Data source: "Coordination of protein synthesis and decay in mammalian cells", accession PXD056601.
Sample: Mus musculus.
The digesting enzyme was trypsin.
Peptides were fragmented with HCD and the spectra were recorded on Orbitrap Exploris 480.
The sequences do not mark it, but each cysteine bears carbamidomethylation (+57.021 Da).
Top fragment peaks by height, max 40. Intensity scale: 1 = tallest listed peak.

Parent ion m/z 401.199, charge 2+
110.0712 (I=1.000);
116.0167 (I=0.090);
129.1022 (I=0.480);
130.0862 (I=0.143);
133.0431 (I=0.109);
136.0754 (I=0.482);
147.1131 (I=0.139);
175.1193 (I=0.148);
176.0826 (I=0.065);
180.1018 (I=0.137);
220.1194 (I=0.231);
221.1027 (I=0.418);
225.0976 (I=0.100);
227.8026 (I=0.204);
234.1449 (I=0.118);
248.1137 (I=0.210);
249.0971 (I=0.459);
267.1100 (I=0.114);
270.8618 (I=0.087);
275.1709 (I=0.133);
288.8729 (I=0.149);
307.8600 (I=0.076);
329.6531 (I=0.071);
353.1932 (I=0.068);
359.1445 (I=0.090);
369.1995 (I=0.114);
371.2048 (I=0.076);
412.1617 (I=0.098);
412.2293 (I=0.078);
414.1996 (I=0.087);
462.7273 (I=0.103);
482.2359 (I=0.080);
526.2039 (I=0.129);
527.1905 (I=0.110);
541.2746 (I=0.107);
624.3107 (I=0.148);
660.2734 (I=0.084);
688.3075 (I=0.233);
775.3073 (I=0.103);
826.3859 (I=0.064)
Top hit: IM(+15.99)EHAGK
Chance of being right: 0.99
Modifications: oxidation on M2
Chemical formula: C33H56N10O11S
Matched intensity: 37%
Bond coverage: 5 of 6
Observed mass: 800.383 Da
Residues the ladder does not order: A5-G6
Fragment matches:
imm(H) 110.0712
y1-H2O 129.1022
y1-NH3 130.0862
y1 147.1131
y3 275.1709
precursor-CH4SO(2+) 369.1995
y4 412.2293
y5 541.2746
y6-CH4SO 624.3107
y6 688.3075